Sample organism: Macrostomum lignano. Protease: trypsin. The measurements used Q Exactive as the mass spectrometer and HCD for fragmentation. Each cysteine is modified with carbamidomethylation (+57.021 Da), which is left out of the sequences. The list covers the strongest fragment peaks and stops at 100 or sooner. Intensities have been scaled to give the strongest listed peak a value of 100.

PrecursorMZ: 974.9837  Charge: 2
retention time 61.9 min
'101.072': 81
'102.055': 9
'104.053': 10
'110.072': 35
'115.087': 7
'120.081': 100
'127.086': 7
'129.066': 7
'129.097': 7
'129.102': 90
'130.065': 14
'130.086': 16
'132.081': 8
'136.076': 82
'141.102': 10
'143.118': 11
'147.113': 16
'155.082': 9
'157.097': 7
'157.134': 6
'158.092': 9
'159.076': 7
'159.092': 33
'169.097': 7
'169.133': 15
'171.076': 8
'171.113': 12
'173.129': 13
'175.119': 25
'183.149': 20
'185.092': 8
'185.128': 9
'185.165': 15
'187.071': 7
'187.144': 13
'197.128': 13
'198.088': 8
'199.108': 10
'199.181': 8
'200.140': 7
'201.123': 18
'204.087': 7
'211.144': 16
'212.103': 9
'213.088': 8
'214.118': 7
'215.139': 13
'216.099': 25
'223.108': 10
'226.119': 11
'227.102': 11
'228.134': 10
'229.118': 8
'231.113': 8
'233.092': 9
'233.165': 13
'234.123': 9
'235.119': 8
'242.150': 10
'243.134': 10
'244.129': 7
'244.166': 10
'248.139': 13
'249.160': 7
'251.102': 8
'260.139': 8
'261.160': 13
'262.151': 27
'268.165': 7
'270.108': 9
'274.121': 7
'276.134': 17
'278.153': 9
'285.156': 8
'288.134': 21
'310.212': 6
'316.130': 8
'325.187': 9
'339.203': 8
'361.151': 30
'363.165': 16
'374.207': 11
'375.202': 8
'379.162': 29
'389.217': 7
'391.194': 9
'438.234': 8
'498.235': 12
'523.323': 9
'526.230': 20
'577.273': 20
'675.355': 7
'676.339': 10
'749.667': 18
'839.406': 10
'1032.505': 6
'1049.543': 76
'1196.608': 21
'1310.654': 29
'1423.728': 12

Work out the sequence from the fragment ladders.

Precursor at m/z 974.9837 and 2+, hence neutral mass 1947.953 Da.

y series, C-terminal residue first, counted from water plus a proton (19.018):
y1 175.119: +156.101 = R
y2 262.151: +87.032 = S
y3 391.194: +129.043 = E
y4 577.273: +186.079 = W
y5 676.339: +99.066 = V
y6 839.406: +163.067 = Y
y8 1049.543: +210.137 = possibly L/I + P (order not shown)
y9 1196.608: +147.065 = F
y10 1310.654: +114.046 = N
y11 1423.728: +113.074 = L/I
Remaining mass between the last y ion and MH+: 525.23 = a gap, left open

b ladder, read from the N-terminal end, beginning with a proton (1.007):
b2 251.102: +250.095 = possibly S + Y (order not shown)
b3 379.162: +128.060 = Q
b4 526.230: +147.068 = F

From these steps alone: <250.095>QFLNF<210.137>YVWESR. L stands for leucine or isoleucine, which have the same mass.

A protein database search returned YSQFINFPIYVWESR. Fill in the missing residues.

The gap of 250.095 is YS, calculated 250.095.
The gap of 210.137 is PI, calculated 210.137.
Calculated mass 1947.952 Da; observed 1947.953 Da.

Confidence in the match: 99%
Fragment annotation: y(1) at 175.12 | y(2) at 262.15 | y(3) at 391.19 | y(4) at 577.27 | y(5) at 676.34 | y(6) at 839.41 | y(8) at 1049.54 | y(9) at 1196.61 | y(10) at 1310.65 | y(11) at 1423.73 | b(2) at 251.10 | b(3) at 379.16 | b(4) at 526.23 | y(1)-NH3 at 158.09 | b(2)-H2O at 233.09 | b(3)-H2O at 361.15 | a(2) at 223.11 | a(4) at 498.24 | internal-SQF at 363.17 | internal-PIY at 374.21 | internal-FIN at 375.20 | internal-QFI at 389.22 | Imm-Q at 101.07 | Imm-E at 102.06 | Imm-F at 120.08 | Imm-Y at 136.08 | Imm-W at 159.09